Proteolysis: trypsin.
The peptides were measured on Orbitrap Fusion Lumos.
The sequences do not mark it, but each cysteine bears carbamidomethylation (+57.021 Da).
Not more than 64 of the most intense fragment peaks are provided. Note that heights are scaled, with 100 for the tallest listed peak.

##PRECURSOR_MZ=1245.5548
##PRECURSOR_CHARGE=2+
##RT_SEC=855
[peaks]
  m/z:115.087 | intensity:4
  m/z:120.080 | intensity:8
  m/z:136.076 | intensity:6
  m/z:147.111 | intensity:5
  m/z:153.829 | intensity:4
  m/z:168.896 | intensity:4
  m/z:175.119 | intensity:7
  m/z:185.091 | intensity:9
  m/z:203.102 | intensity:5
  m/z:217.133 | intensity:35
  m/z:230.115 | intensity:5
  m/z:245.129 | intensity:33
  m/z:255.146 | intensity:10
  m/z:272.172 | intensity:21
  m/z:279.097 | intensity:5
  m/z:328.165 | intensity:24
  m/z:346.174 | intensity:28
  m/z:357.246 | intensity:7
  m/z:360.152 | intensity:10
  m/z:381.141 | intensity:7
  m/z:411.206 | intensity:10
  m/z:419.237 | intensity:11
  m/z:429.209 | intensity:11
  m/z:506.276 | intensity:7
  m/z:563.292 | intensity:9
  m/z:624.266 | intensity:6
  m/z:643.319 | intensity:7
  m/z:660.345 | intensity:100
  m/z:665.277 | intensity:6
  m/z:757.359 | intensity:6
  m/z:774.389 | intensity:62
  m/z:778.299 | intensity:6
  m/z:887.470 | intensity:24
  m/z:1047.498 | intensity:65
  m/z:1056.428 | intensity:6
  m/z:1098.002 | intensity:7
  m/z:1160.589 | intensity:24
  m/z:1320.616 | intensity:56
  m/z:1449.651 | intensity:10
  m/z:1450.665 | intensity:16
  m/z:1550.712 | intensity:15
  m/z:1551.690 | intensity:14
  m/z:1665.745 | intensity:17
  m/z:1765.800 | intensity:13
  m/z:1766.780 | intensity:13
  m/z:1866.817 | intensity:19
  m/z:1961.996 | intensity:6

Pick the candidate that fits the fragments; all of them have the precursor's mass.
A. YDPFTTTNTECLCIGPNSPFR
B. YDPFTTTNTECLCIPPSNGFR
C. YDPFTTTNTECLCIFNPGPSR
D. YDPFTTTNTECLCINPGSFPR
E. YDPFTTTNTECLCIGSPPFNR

Answer: D
Matches among the b and y ions: 14 for A, 12 for B, 12 for C, 16 for D and 12 for E.

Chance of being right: 0.99
Explained peaks: 175.12 = y1 | 272.17 = y2 | 419.24 = y3 | 506.28 = y4 | 563.29 = y5 | 660.35 = y6 | 774.39 = y7 | 887.47 = y8 | 1047.50 = y9 | 1160.59 = y10 | 1320.62 = y11 | 1449.65 = y12 | 1550.71 = y13 | 1765.80 = y15 | 279.10 = b2 | 624.27 = b5 | 255.15 = y2-NH3 | 643.32 = y6-NH3 | 757.36 = y7-NH3 | 1098.00 = y19-NH3(2+) | 185.09 = TT-H2O internal | 203.10 = TT internal | 217.13 = PF-CO internal | 245.13 = PF internal | 328.17 = PFT-H2O internal | 346.17 = PFT internal | 360.15 = DPF internal | 120.08 = imm. F | 136.08 = imm. Y | 1450.67 = y12 13C